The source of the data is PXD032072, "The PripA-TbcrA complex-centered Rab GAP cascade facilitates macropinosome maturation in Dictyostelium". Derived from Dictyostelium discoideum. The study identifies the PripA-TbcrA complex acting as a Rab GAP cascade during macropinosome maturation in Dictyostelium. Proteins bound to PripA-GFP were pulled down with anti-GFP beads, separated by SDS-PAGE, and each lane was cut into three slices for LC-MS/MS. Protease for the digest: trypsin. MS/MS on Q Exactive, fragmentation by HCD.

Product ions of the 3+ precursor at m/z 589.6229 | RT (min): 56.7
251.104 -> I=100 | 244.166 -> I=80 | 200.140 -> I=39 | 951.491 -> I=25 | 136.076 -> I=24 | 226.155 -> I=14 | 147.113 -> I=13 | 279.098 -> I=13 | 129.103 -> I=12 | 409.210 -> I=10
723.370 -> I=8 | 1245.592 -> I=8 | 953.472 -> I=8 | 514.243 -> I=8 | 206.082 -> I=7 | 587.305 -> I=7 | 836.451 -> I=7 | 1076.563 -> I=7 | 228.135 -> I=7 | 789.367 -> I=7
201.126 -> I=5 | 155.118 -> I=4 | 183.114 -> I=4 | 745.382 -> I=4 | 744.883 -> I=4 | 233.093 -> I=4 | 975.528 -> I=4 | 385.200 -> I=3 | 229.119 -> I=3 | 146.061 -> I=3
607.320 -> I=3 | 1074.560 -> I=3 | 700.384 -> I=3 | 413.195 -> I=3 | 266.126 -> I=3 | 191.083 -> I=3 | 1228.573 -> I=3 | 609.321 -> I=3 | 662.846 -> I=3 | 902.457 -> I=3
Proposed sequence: DYFGAHTFQLLDDPK, probability 0.99
Elemental formula: C82H115N19O25
Precursor mass error: +8.9 ppm
Bonds covered: 8 of 14
Species: Dictyostelium discoideum
Residues the ladder does not order: D1-Y2, F3-A5, F8-Q9, L11-D13
Annotated peaks: 147.113 y1; 244.166 y2; 587.305 y5; 700.384 y6; 975.528 y8; 1076.563 y9; 607.320 y10++; 744.883 y13++; 279.098 b2; 129.103 y1-H2O; 226.155 y2-H2O; 251.104 a2; 201.126 LD-CO internal; 229.119 LD internal; 266.126 GAH internal; 413.195 FGAH internal; 514.243 HTFQ internal; 136.076 imm. Y; 745.382 y13++ 13C